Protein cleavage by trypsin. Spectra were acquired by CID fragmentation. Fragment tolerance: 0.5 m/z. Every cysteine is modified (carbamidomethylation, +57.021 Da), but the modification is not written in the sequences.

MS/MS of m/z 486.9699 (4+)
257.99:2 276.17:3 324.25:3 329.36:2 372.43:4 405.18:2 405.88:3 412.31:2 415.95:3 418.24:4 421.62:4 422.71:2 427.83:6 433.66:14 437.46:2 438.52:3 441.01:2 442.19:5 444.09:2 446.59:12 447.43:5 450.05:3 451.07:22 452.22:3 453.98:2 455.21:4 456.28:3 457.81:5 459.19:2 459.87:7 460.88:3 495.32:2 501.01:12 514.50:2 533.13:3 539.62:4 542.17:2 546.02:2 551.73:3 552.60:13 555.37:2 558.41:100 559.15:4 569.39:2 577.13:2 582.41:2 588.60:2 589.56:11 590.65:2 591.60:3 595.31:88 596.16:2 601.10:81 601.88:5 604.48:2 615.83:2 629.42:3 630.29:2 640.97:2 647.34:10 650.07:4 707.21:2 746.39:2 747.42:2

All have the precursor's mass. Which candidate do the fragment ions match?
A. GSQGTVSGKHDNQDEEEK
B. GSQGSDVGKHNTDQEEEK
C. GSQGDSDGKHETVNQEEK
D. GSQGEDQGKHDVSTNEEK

Choice C (GSQGDSDGKHETVNQEEK).

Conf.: firm
Annotation:
mz,ion
276.17,y2
405.18,y3
433.66,b13+++ or y11+++
501.01,y13+++
558.41,y15+++
601.10,y16+++
647.34,y5 or b7